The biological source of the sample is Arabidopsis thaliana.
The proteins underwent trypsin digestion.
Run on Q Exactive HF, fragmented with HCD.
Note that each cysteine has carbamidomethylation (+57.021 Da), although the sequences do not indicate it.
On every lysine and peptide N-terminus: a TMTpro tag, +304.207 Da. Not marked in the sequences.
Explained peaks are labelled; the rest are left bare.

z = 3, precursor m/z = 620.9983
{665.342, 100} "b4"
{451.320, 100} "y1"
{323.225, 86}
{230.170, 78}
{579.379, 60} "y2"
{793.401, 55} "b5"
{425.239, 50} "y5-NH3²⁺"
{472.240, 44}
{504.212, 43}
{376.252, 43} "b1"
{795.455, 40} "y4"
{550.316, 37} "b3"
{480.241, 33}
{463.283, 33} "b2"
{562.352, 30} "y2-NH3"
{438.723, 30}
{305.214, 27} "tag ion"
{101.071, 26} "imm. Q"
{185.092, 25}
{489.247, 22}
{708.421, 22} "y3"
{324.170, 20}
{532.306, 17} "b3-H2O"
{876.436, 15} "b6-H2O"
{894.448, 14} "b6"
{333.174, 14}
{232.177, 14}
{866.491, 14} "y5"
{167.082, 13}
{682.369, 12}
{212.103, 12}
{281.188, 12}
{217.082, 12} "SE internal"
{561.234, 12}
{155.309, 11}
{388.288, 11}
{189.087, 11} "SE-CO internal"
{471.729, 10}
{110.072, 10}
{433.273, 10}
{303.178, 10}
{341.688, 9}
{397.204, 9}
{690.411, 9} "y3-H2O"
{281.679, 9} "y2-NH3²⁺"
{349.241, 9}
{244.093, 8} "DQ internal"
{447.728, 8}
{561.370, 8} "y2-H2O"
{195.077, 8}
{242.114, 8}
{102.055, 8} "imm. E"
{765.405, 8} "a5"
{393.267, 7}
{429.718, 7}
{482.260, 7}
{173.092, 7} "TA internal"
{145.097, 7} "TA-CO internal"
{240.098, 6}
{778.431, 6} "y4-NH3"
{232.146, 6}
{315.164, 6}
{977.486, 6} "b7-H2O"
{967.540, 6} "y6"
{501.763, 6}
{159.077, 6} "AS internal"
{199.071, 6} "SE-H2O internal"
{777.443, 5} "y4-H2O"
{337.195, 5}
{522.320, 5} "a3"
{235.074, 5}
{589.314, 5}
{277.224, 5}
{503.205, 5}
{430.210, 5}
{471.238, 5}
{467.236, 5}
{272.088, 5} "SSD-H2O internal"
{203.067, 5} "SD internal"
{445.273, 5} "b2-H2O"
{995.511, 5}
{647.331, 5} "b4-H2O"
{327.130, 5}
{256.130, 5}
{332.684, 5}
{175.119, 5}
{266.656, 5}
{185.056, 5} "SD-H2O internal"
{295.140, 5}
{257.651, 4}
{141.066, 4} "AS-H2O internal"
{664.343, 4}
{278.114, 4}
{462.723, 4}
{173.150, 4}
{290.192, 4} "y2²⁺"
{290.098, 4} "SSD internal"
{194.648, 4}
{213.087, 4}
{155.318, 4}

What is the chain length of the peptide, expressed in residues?
12 amino acid residues.

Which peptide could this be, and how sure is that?
ASSDQTTASEQK
Probability correct: 99%
Runners-up: none found

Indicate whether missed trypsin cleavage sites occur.
No missed cleavages.

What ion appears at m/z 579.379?
m/z 579.379 = y2; the last 2 residues (QK), charge 1+.

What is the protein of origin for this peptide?
(thale cress) hypothetical protein (At1g27090, A0A178W3A8), residues 90 to 101; it is shared, with other genes numbering 1.

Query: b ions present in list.
b1, b2, b3, b4, b5 and b6.